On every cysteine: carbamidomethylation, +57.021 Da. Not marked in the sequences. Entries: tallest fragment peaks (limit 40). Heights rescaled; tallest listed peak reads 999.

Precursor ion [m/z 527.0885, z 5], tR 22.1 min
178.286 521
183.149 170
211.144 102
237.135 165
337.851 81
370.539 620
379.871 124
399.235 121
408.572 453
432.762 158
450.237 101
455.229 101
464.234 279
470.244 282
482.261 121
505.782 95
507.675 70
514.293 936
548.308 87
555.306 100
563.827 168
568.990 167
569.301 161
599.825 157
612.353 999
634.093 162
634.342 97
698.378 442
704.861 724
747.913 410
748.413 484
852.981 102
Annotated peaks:
612.353 y11++
514.293 y9++
704.861 b13++
748.413 y14++ isotope
408.572 y11+++
698.378 y13++
747.913 y14++
470.244 b13+++
464.234 b8++
183.149 int. PL-CO
563.827 y10++
568.990 y16+++
237.135 b2
569.301 b10++
432.762 y8++
379.871 b10+++
482.261 int. PLVGD
211.144 int. PL
852.981 y16++
455.229 b8-H2O++
505.782 y9-NH3++
First choice: VHMAHITHPLVGDPVYGGRPRPPK [very likely]
Formula: C119H187N37O29S; Explained intensity: 76%; Cleavages seen: 8 of 23; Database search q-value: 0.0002; Observed mass: 2630.406 Da; Order not shown by the fragments: V1-H2, M3-H8, P9-L10, G12-D13, G17-K24

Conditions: Sample source (organism): Escherichia coli. Recorded for this sample: run type: fraction series; strain: K12; material: affinity pull-down eluate from cell lysate; genotype: SPA-tagged nusG; treatment: anti-FLAG pull-down, bait NusG; extract: sulfo-SDA crosslinked tryptic peptides, peptide size exclusion fraction; fraction: SEC fraction 08. The peptides result from digestion with trypsin. Recorded on Orbitrap Fusion Lumos.